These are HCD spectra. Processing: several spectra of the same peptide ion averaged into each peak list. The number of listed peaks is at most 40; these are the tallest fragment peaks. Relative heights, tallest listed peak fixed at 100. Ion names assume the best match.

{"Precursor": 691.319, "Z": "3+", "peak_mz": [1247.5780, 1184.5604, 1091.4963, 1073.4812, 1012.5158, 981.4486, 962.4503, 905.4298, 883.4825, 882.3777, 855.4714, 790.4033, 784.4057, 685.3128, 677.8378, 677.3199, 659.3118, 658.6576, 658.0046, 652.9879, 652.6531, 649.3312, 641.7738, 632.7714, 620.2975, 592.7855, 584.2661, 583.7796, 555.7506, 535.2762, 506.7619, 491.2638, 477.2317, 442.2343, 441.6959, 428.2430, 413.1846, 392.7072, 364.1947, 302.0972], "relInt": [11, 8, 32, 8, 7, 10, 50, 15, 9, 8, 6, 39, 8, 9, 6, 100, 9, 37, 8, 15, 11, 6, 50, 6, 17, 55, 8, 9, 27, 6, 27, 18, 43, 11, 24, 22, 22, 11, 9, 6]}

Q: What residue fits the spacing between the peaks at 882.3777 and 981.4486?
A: The spacing of 99.0709 matches valine (V), whose residue mass is 99.0684.

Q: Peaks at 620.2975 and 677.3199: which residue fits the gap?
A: Observed 57.0224, residue mass 57.0215, matched to glycine (G).

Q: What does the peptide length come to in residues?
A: Its length is 17 residues.

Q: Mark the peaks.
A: y5 620.30; y6 +G 677.32; y7 +L 790.40; y8 +D 905.43; y9 +G 962.45; y10 +E 1091.50; y12 +GV 1247.58; b5++ 413.18; b6 +G 882.38; b6++ 441.70; b7 +V 981.45; b8++ +E 555.75; b9++ +G 584.27; b10++ +D 641.77; y6-H2O 659.31; y10-H2O 1073.48; b5-H3PO4++ 364.19; b6-H3PO4 784.41; b6-H3PO4++ 392.71; b7-H3PO4 883.48; b8-H3PO4 1012.52; b8-H3PO4++ 506.76; b9-H3PO4++ 535.28; b10-H3PO4 1184.56; b10-H3PO4++ 592.79; b10-H2O++ 632.77; b11-H3PO4++ 649.33; b12-H3PO4++ 677.84; prec-H3PO4+++ 658.66; prec-H2O+++ 685.31; EDG internal 302.10

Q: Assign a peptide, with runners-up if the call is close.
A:
* [+144.1021]-LRS[+79.9663]EDGVEGDLGETQSR (99%)

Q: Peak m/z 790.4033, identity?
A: The peak at m/z 790.4033 belongs to y7, i.e. the last 7 residues (LGETQSR), charge 1+.

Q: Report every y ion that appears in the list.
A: y5, y6, y7, y8, y9, y10 and y12.

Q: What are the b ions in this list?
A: b5, b6, b7, b8, b9 and b10.